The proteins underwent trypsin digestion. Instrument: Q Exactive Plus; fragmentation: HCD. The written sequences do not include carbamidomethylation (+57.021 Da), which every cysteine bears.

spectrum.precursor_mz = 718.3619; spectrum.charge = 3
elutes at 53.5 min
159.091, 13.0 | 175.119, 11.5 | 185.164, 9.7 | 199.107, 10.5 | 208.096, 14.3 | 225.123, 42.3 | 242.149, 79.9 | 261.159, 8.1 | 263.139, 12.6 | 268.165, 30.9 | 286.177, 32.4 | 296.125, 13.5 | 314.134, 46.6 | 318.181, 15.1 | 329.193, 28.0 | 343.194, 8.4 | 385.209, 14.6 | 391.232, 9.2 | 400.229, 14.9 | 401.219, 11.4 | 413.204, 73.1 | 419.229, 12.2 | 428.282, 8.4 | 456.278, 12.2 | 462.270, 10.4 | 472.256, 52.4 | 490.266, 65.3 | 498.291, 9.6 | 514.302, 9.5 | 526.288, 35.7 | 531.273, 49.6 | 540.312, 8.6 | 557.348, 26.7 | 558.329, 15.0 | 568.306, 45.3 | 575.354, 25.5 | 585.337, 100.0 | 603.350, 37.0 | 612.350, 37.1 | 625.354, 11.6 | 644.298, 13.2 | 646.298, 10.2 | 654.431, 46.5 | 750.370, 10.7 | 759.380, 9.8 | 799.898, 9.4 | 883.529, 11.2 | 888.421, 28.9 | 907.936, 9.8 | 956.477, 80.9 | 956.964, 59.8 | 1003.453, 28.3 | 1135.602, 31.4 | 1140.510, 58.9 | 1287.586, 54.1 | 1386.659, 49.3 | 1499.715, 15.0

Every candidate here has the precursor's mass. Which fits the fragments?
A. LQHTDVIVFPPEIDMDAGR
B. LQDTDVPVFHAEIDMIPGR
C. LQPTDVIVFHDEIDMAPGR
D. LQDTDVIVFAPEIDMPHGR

Best fit: C

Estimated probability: 0.99
Peak identities: 175.119 -> y1; 225.123 -> b2-NH3; 242.149 -> b2; 296.125 -> PTD-H2O internal; 314.134 -> PTD internal; 329.193 -> y3; 400.229 -> y4; 413.204 -> PTDV internal; 526.288 -> PTDVI internal; 531.273 -> y5; 625.354 -> PTDVIV internal; 644.298 -> y11++; 646.298 -> y6; 750.370 -> y13++; 759.380 -> y7; 799.898 -> y14++; 888.421 -> y8; 907.936 -> y16++; 956.477 -> y17++; 1003.453 -> y9; 1140.510 -> y10; 1287.586 -> y11; 1386.659 -> y12; 1499.715 -> y13